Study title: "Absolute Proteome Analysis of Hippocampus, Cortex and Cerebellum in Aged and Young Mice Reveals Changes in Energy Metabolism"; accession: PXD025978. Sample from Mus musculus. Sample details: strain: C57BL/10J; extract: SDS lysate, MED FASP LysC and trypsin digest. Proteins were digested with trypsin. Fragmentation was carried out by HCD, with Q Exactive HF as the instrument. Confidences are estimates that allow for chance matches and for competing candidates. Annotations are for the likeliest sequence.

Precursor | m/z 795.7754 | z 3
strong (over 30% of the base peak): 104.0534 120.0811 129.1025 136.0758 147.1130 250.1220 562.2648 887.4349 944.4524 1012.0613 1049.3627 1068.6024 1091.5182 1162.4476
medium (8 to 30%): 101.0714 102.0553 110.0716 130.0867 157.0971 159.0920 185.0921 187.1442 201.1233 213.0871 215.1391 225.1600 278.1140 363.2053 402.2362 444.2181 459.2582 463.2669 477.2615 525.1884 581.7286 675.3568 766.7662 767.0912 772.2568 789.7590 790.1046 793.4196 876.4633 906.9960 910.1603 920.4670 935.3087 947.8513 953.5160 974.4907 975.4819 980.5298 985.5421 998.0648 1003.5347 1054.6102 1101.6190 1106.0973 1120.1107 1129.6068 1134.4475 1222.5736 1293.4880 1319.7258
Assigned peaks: 147.1130 y1 +K, 250.1220 y2 +C, 363.2053 y3 +I, 1319.7258 y12, 766.7662 y21^3, 185.0921 b2 +SP, 953.5160 b9, 477.2615 b9^2, 906.9960 b17^2, 1012.0613 b19^2 +PI, 1068.6024 b20^2 +I, 1120.1107 b21^2 +C, 129.1025 y1-H2O, 130.0867 y1-NH3, 459.2582 y4-NH3, 1003.5347 b19-NH3^2, 157.0971 a2, 790.1046 p-NH3^3, 102.0553 immonium E, 120.0811 immonium F
Match: SPNGTIRNILGGTVFREPIICK
ID confidence: 90%
Next best: nothing close
Modifications: none
Chemical formula: C105H177N31O30S
Calculated mass: 2384.2998 Da
Precursor error: +1.9 ppm
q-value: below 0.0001
Taxon: Mus musculus
Neutral mass: 2384.304 Da
Order not fixed by the main ion series: N3-I9, G11-E17, P18-I19
Apparently also in the isolation window: DMHGDSEYNIMFGPDICGPGTK/3 at m/z 795.34, with 402.2362 y4, 562.2648 y6, 772.2568 b7, 887.4349 y9, 944.4524 y10, 1049.3627 b9, 1091.5182 y11, 1162.4476 b10, 1293.4880 b11